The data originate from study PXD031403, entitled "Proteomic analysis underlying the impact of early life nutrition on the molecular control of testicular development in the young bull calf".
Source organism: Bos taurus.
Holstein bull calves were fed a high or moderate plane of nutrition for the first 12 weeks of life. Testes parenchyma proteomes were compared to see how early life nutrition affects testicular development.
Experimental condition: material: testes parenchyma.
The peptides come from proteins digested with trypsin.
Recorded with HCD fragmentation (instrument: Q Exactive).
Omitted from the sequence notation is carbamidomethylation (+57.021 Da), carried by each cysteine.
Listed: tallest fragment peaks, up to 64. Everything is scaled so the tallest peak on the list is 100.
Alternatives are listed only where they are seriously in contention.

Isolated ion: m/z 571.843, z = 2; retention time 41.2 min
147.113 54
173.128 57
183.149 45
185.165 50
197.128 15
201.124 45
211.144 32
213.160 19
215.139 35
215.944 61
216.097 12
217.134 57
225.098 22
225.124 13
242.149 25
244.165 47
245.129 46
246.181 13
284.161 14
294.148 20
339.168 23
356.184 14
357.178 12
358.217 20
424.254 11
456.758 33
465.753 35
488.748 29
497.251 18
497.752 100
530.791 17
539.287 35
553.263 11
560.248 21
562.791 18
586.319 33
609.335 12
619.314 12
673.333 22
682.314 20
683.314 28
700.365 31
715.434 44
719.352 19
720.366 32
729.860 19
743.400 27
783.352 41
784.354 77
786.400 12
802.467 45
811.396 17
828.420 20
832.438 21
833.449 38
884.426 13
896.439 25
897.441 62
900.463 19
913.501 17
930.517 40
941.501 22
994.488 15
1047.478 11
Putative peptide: VLQSPATTVVK (confident, 99%)
Mods: none; Calculated monoisotopic mass: 1141.6707 Da; Matched intensity: 18%; Bonds covered: 5 of 10; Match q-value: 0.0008; Protein match: Polyribonucleotide nucleotidyltransferase 1, mitochondrial (PNPT1, A0AAA9T7E7); Position in protein: 738-748; Taxon: Bos taurus; Precursor neutral mass: 1141.671 Da
Matched peaks: 147.113 -> y1+; 185.165 -> a2+; 213.160 -> b2+; 246.181 -> y2+; 358.217 -> y7++; 456.758 -> y9-H2O++; 715.434 -> y7+; 802.467 -> y8+; 913.501 -> y9-NH3+; 930.517 -> y9+
Looks chimeric with: SLLQNPQDVK, 2+, precursor 571.31. Ions: 201.124 -> b2+; 586.319 -> y5+; 700.365 -> y6+; 828.420 -> y7+; 941.501 -> y8+